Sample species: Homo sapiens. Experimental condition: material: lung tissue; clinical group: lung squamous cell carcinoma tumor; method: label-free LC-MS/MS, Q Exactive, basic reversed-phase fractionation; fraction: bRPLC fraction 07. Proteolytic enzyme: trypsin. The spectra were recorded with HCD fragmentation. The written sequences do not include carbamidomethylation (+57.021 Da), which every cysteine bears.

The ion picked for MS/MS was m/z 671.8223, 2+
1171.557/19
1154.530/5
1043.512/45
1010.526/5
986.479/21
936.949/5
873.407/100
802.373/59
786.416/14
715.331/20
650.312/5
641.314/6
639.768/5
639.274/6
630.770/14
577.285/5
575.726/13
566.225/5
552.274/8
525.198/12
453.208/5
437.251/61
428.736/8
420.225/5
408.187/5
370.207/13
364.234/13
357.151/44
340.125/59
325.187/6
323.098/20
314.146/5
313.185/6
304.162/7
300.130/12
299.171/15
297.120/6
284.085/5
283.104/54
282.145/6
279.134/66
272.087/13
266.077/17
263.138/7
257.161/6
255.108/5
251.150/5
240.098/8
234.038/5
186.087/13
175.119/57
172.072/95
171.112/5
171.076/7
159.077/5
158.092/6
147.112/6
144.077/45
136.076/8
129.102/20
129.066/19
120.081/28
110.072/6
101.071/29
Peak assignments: y1 (175.119), y3 (437.251), y4 (552.274), y5 (715.331), y6 (802.373), y7 (873.407), y8 (986.479), y9 (1043.512), y10 (1171.557), b1 (172.072), b2 (300.130), b3 (357.151), y1-NH3 (158.092), y2-NH3 (257.161), y3-NH3 (420.225), y10-NH3 (1154.530), y10-H2O++ (577.285), b2-NH3 (283.104), b3-NH3 (340.125), b4-NH3 (453.208), a1 (144.077), int. AS (159.077), int. GL (171.112), int. QG (186.087), int. YV (263.138), int. QGL (299.171), int. QGLA (370.207), imm. Q (101.071), imm. Y (136.076)
Candidate sequences:
  (+43.01)-QQGLASYDYVR | 99%
Modifications: carbamylation on the N-terminus; Molecular formula: C58H87N17O20; Calculated mass: 1341.6313 Da; Precursor mass error: -1.0 ppm; Share of listed intensity explained: 69%; Backbone bonds with an ion: 9 of 10; Protein match: Plectin (PLEC, Q15149); Residues: 3771-3781; Species: Homo sapiens; Observed mass: 1341.630 Da